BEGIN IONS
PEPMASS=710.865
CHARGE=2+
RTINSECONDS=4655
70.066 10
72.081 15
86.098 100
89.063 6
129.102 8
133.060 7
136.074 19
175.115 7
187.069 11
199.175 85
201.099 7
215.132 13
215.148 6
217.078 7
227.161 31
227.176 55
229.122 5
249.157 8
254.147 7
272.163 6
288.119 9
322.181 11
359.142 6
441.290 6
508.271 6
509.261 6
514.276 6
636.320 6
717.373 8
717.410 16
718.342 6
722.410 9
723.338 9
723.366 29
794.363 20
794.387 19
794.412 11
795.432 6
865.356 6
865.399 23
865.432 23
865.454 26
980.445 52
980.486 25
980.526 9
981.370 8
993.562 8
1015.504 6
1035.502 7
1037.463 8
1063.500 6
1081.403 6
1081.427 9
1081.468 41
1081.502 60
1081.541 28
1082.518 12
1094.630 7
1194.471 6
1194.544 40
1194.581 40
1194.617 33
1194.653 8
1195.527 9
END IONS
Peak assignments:
* 175.12 = y1 +R
* 322.18 = y2 +F
* 508.27 = y3 +W
* 636.32 = y4 +Q
* 723.37 = y5 +S
* 794.39 = y6 +A
* 865.43 = y7 +A
* 980.45 = y8 +D
* 1081.50 = y9 +T
* 1194.58 = y10 +I
* 227.18 = b2 +LI
* 441.29 = b4 +IT
* 1063.50 = y9-H2O
* 1081.54 = b10-H2O
* 1082.52 = b10-NH3
* 199.18 = a2
* 187.07 = DA internal
* 217.08 = TD internal
* 288.12 = TDA internal
* 86.10 = imm L/I
Shortlist:
1) LIITDAASQWFR	almost certain, 99%
Modifications: none
Share of listed intensity explained: 52%
Backbone bonds with an ion: 10 of 11
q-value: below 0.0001

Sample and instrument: The digest was prepared with trypsin. The peptides were measured on TripleTOF 5600.